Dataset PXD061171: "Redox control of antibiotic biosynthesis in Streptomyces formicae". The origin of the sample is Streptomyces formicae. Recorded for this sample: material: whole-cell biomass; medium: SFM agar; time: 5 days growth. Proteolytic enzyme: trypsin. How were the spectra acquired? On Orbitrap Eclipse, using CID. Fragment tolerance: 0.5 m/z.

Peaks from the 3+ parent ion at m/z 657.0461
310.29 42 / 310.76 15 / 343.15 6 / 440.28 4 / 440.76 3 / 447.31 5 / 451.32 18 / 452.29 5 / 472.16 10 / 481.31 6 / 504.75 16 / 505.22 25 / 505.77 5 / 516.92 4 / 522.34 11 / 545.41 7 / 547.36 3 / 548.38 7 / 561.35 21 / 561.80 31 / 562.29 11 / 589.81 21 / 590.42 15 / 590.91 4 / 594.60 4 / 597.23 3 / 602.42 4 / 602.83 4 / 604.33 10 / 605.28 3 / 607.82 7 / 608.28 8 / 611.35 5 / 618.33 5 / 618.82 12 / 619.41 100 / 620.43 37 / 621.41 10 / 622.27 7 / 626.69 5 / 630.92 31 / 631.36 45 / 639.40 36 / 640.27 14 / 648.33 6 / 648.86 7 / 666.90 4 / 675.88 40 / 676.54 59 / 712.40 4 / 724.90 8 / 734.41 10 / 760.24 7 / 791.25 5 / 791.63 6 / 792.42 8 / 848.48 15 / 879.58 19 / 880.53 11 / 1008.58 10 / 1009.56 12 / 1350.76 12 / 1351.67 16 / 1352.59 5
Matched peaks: 451.32: y1 +K[TMTpro], 522.34: y2 +A, 619.41: y3 +P, 310.29: y3 2+, 561.80: y7 2+, 618.82: y8 2+ +L, 734.41: b4, 1350.76: b9, 505.22: b2-H2O or y2-NH3, 675.88: b9 2+ or y9 2+, 452.29: y1 M+1
Shortlist:
1) [TMTpro]-SMPNLGIWFPAK[TMTpro] (95%)
Formula: C81[13C]14H147N17[15N]4O21S | Calculated monoisotopic mass: 1968.1152 Da | Error: +0.6 ppm | Intensity explained: 34% | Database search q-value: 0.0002 | Precursor neutral mass: 1968.116 Da | Residues whose order the peaks leave open: S1-N4, G6-F9